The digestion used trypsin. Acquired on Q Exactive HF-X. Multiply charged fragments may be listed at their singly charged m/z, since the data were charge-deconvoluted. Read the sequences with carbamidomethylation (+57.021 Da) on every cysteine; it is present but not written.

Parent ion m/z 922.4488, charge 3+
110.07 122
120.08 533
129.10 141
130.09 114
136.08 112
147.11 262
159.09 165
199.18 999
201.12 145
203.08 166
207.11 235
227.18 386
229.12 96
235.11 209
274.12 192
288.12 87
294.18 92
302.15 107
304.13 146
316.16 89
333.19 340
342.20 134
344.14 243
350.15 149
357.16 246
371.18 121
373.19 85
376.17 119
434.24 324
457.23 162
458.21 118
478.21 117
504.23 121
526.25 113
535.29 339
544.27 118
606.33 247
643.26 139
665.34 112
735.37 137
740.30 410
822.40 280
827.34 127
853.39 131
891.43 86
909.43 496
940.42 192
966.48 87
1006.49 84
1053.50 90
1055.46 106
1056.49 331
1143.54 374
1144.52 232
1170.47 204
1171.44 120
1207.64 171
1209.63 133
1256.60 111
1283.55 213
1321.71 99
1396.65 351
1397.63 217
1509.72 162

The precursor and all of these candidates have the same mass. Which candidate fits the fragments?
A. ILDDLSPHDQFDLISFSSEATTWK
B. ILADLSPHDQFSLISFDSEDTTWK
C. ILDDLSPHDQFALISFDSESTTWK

A, ILDDLSPHDQFDLISFSSEATTWK. Matched b and y ions: 17 for A, 5 for B and 8 for C.

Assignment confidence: good, 95%
Matched peaks: [(110.07, "imm H"), (120.08, "imm F"), (129.10, "y1-H2O"), (130.09, "y1-NH3"), (147.11, "y1"), (159.09, "imm W"), (199.18, "a2"), (201.12, "int. LS"), (227.18, "b2"), (229.12, "int. LD"), (288.12, "int. SEA"), (316.16, "y2-NH3"), (333.19, "y2"), (342.20, "b3"), (350.15, "int. PHD"), (434.24, "y3"), (457.23, "b4"), (535.29, "y4"), (606.33, "y5"), (735.37, "y6"), (740.30, "int. PHDQFD"), (822.40, "y7"), (891.43, "y8-H2O"), (909.43, "y8"), (1006.49, "b9"), (1056.49, "y9"), (1143.54, "y10"), (1256.60, "y11"), (1396.65, "b12"), (1509.72, "b13")]